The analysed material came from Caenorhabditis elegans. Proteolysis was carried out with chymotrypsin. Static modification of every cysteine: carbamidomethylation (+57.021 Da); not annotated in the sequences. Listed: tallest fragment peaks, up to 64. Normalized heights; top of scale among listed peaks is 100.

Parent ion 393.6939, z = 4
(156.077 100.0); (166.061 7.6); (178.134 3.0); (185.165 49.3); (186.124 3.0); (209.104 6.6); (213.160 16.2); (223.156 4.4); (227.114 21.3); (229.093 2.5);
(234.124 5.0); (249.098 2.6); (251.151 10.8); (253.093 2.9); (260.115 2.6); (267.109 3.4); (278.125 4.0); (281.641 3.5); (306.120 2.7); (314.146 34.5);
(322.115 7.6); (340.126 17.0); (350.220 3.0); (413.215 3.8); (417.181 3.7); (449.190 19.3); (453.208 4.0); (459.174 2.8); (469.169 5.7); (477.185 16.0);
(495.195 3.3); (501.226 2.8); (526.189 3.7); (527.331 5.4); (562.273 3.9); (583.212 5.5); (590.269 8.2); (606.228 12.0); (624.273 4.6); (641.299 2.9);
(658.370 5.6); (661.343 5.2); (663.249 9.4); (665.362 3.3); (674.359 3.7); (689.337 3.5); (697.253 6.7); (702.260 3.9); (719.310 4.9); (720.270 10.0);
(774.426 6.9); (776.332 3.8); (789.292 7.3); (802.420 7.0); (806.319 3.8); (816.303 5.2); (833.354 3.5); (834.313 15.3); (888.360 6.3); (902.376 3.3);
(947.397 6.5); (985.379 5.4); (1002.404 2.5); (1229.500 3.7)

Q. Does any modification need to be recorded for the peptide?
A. Negative.

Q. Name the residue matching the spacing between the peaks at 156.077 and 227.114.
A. It works out to 71.037, which fits alanine (A) (residue mass 71.037).

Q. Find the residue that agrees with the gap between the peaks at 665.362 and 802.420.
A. gap=137.058; residue=histidine (H); residue mass=137.059

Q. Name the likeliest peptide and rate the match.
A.
1) LVIHSDHEGGNVSAH, probability 99%

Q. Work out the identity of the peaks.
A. 156.077 = y1, 185.165 = a2, 209.104 = y2-H2O, 213.160 = b2, 223.156 = internal IH-CO, 227.114 = y2, 229.093 = internal GGN, 249.098 = internal HE-H2O, 251.151 = internal IH, 253.093 = internal DH, 267.109 = internal HE, 314.146 = y3, 322.115 = internal HSD-H2O, 340.126 = internal HSD, 350.220 = internal VIH, 413.215 = y4, 453.208 = internal IHSD, 469.169 = internal SDHE, 477.185 = internal HSDH, 624.273 = y7-NH3, 641.299 = y7, 665.362 = b6, 774.426 = a7, 802.420 = b7, 1229.500 = y12-NH3

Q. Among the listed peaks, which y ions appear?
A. y1, y2, y3, y4 and y7.

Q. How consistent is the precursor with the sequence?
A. The calculated m/z equals 393.6945; accordingly, the error equals -1.5 ppm.

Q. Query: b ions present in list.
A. b2, b6 and b7.

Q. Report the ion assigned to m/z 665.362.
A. The peak at m/z 665.362 is the ion b6, which here means the first 6 residues (LVIHSD), charge 1+.